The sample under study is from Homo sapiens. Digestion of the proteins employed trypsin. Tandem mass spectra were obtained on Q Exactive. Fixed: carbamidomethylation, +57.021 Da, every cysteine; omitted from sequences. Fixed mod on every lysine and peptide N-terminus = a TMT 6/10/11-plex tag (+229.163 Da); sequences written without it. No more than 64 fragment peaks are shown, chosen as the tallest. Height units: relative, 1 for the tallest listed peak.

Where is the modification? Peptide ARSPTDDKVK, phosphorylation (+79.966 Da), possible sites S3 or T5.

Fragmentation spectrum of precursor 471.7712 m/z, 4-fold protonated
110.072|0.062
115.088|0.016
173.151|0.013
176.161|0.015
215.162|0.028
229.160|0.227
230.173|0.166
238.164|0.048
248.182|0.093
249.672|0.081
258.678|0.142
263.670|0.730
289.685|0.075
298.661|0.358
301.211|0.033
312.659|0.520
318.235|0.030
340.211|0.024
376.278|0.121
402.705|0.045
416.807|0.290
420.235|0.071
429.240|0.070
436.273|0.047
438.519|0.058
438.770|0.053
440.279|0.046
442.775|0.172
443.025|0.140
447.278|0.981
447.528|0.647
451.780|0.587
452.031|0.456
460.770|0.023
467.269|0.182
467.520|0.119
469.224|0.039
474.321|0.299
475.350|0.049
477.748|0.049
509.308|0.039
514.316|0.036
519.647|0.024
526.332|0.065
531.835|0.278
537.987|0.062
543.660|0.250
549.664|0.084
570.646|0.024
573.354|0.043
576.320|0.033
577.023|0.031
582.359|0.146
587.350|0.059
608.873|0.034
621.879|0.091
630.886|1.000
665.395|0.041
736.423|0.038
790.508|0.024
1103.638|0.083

The residue carrying it is S3: ARS(ph)PTDDKVK. The ion evidence from b3²⁺ at 312.659, y6²⁺ at 582.359 and y7²⁺ at 630.886 matches a modified S3 and not a modification on T5.

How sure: high
Annotation: b2²⁺ 229.160, intact tag 230.173, b3-H3PO4²⁺ 263.670, b1 301.211, b3²⁺ 312.659, y1 376.278, b5-H2O²⁺ 402.705, y3²⁺ 416.807, b6-H3PO4²⁺ 420.235, parent-H3PO4⁴⁺ 447.278, parent-H3PO4⁴⁺+i 447.528, parent-H2O⁴⁺ 467.269, parent-NH3⁴⁺ 467.520, b6²⁺ 469.224, y4²⁺ 474.321, y2 475.350, b7-H3PO4²⁺ 477.748, b3-H3PO4 526.332, y5²⁺ 531.835, y6-H2O²⁺ 573.354, y6²⁺ 582.359, y7-H2O²⁺ 621.879, y7²⁺ 630.886, y8-H3PO4²⁺ 665.395